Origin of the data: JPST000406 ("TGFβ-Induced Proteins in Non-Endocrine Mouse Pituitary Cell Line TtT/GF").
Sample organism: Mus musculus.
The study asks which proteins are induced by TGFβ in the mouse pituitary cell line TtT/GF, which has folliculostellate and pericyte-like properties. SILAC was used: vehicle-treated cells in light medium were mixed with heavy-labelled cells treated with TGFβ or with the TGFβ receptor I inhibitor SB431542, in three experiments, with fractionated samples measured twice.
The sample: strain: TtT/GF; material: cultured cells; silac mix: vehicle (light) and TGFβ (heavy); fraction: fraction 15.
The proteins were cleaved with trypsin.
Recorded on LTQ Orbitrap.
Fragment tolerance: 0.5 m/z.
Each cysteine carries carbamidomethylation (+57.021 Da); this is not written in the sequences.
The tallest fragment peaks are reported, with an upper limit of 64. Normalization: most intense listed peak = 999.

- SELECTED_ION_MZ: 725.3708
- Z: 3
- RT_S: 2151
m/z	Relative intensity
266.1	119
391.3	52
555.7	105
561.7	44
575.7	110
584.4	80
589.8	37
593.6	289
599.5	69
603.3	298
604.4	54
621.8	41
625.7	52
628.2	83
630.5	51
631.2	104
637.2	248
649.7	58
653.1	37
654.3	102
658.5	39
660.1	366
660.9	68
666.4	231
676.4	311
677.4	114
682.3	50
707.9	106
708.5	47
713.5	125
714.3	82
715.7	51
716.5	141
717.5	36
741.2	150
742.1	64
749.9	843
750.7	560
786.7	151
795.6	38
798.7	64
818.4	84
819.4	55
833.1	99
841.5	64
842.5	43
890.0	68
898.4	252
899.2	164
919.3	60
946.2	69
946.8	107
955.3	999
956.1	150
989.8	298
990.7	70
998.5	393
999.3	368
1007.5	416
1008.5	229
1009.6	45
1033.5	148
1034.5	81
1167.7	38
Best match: VER[Label:13C(6)]PDSQTNK[Label:13C(6)]PPHPSLLSC
Conf.: 99%
Molecular formula: C79[13C]12H148N28O31S; Explained intensity: 56%; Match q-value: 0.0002; Protein: ATPase family AAA domain-containing protein 3A (Atad3a, Q925I1); Position in protein: 573-591; Stretches of unproven order: V1-R3, P4-D5, S6-Q7, P11-H13, S15-L16
Identified fragments:
- b(17)²⁺, 955.3
- b(13)²⁺, 749.9
- y(9), 1007.5
- b(18)²⁺, 998.5
- y(6), 676.4
- b(5), 603.3
- b(16)²⁺, 898.4
- b(17)³⁺, 637.2
- b(18)³⁺, 666.4
- y(9) M+1, 1008.5
- y(14)²⁺, 786.7
- b(9), 1033.5
- y(2), 266.1
- y(6) M+1, 677.4
- b(15)-H2O²⁺, 833.1
- b(7), 818.4
- y(11)²⁺, 628.2
- b(9) M+1, 1034.5
- b(10)²⁺, 584.4
- b(17)-H2O²⁺, 946.2
- b(14)²⁺, 798.7
- b(8), 919.3
- b(7) M+1, 819.4
- b(5) M+1, 604.4
- b(3), 391.3
- b(10), 1167.7